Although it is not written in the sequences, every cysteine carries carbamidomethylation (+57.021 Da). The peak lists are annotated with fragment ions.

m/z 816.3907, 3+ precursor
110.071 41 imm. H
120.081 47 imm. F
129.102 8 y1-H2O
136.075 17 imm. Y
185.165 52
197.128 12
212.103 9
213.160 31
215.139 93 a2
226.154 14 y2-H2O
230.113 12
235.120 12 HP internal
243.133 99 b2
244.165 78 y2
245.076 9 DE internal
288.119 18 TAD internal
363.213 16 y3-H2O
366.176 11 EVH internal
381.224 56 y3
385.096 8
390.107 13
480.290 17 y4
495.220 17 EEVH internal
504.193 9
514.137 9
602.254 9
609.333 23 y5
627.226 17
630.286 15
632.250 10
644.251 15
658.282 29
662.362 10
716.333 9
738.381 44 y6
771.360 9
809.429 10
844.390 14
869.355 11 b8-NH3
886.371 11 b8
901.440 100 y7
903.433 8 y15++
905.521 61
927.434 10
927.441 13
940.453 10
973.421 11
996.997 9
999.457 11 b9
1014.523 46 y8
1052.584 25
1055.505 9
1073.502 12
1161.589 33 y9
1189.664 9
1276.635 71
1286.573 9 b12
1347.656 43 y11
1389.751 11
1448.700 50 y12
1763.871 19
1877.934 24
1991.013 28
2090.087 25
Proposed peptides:
* IEIDNGDELTADFLYEEVHPK | confident
Elemental formula: C109H163N25O39 | Theoretical neutral mass: 2446.1540 Da | Mass error: -1.5 ppm | Intensity explained: 59% | Backbone bonds with an ion: 13 of 20 | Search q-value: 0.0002 | Precursor neutral mass: 2446.150 Da

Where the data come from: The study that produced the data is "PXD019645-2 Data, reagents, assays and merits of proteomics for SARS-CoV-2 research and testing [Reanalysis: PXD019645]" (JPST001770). Proteins were cut into peptides with trypsin. Instrument of acquisition: Orbitrap Fusion Lumos.